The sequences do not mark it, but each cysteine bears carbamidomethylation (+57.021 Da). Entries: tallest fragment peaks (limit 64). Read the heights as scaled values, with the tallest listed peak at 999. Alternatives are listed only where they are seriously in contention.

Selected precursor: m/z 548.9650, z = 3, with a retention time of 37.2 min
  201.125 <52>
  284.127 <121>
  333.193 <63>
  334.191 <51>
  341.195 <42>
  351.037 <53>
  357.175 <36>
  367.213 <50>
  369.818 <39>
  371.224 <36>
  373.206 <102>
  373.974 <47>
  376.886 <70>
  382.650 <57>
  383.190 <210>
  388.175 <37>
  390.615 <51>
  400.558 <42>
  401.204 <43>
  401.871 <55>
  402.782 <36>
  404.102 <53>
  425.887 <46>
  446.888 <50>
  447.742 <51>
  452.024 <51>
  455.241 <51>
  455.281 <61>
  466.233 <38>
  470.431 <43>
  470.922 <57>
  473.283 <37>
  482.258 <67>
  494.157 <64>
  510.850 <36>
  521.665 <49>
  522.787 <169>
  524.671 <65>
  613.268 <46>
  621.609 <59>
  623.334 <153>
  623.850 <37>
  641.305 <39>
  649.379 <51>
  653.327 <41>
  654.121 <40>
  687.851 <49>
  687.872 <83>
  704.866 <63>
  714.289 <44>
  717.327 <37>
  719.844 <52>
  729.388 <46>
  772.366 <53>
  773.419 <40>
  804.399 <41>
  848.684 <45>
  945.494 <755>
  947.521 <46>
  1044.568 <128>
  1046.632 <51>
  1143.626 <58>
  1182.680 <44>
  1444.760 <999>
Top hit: TVAETVVPDRPFWK
Probability: 0.99
Modified residues: none; Molecular formula: C77H117N19O21; Bonds covered: 7 of 13; Source protein: Carbonic anhydrase (CCNA_03684, A0A0H3CC78); Measured neutral mass: 1643.873 Da
Annotated peaks:
333.19: y2
367.21: y5^2
945.49: y7
1044.57: y8
522.79: y8^2
1143.63: y9
1444.76: y12
482.26: y12^3
201.13: b2
401.20: b4
383.19: b4-18
373.21: a4

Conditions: The sample was taken from Caulobacter vibrioides NA1000. Experimental condition: strain: NA1000; medium: PYE. Enzyme: trypsin. Instrument for these spectra: timsTOF Pro.